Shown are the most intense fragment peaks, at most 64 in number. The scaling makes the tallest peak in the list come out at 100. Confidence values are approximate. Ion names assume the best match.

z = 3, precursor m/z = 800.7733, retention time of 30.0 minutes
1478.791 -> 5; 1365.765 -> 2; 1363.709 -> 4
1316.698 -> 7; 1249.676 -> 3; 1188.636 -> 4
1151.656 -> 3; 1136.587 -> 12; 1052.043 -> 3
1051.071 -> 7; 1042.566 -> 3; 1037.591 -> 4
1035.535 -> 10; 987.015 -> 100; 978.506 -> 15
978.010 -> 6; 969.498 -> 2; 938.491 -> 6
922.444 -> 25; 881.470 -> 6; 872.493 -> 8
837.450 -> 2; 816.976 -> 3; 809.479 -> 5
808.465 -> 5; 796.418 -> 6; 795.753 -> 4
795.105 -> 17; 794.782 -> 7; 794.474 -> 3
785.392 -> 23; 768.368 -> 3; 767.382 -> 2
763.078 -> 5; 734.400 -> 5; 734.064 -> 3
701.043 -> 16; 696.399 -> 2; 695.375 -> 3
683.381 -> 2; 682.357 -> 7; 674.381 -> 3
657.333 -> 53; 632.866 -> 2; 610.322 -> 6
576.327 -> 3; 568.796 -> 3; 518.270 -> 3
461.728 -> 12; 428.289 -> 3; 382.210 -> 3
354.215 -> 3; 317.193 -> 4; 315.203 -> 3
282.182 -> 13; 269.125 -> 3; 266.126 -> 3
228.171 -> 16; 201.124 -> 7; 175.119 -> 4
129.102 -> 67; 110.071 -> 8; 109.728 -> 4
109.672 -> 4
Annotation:
110.071: H immonium
175.119: y1
201.124: b2
228.171: int(VK)
266.126: int(HQ)
269.125: int(PNG)
282.182: b3-H2O
315.203: int(SVK)
317.193: y3
382.210: int(PNGI)
428.289: b4
461.728: y8++
518.270: y9++
568.796: y10++
576.327: b11++
610.322: int(PNGILD)
632.866: b12++
657.333: y6
674.381: b13-H2O++
682.357: y12++
683.381: b13++
696.399: b7
701.043: y19+++
734.064: y20+++
734.400: y20+++ isotope
763.078: y21+++
767.382: y7-H2O
768.368: y7-NH3
785.392: y7
795.105: precursor-NH3+++
796.418: y14++
808.465: b15++
809.479: b8
872.493: b16++
881.470: y16++
922.444: y8
938.491: y17++
978.010: y18-H2O++
978.506: y18-NH3++
987.015: y18++
1035.535: y9
1037.591: b10
1042.566: b19++
1051.071: y19++
1136.587: y10
1151.656: b11
1249.676: y11
1363.709: y12
1365.765: b13
Top candidate: LSVKPNGILDNLTLHQPNEAAR (very high, 99%)
Theoretical neutral mass: 2399.2921 Da
Precursor mass error: +2.5 ppm
Bonds covered: 17 of 21
Protein match: Multifunctional fusion protein (fabZ, F0RCQ3)
Position in protein: 243-264
Species: Cellulophaga lytica
Neutral mass: 2399.298 Da
Residues whose order the peaks leave open: L9-D10, P17-E19

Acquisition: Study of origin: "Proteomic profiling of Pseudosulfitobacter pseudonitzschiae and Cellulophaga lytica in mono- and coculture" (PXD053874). Species in the dataset: Cellulophaga lytica and Pseudosulfitobacter pseudonitzschiae. Experimental condition: material: cells from agar colonies; medium: RMAR agar (1.2% agar). Cleavage enzyme: trypsin. The spectra come from Orbitrap Exploris 480, and fragmentation was by HCD.